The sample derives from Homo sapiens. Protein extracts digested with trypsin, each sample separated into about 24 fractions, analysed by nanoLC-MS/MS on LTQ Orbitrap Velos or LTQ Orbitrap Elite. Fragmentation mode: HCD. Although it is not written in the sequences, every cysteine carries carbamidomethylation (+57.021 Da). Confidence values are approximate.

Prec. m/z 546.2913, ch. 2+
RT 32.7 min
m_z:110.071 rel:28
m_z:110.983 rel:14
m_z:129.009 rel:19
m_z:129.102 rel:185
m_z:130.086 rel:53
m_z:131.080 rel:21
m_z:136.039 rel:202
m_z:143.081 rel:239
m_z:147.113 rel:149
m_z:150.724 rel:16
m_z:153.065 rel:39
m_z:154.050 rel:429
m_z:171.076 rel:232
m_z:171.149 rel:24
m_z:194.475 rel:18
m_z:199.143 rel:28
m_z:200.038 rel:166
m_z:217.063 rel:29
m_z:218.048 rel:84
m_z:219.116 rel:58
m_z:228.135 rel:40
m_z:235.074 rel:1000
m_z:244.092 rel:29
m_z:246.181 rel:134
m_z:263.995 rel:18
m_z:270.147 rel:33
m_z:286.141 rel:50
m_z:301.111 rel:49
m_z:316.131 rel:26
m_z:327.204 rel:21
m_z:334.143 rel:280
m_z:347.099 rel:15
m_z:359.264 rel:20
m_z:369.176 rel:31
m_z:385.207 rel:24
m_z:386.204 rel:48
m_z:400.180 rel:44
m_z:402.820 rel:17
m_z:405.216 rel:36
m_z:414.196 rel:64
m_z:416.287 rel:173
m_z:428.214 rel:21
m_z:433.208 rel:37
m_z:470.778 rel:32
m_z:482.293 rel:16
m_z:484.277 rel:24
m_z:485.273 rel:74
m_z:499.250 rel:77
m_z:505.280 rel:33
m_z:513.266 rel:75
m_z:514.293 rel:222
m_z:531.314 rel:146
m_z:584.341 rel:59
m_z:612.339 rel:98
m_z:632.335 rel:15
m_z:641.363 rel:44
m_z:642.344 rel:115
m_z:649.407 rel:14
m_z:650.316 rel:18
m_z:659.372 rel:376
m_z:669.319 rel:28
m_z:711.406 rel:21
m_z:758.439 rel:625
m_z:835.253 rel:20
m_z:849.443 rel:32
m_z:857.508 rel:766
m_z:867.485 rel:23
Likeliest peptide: SM[Oxidation]VVQDGIVK, probability 0.99
Elemental formula: C46H82N12O16S | Precursor mass error: -1.1 ppm | Share of listed intensity explained: 70%
Peak assignments: b2 235.074; y8 857.508; y7 758.439; y6 659.372; b3 334.143; b2-64 171.076; precursor-64^2 514.293; y1-18 129.102; y4 416.287; y1 147.113; y5 531.314; y2 246.181; y6-17 642.344; internal QDGI 414.196; y1-17 130.086; internal DGI 286.141; internal VQDG 400.180; y6-18 641.363; internal VQ 228.135; b4 433.208; a4 405.216; b3-64 270.147; b2-18 217.063; internal QD 244.092; b7-64 669.319; internal VV 199.143; b3-18 316.131; internal DGIV 385.207; internal VV-28 171.149; internal VVQ 327.204; y3 359.264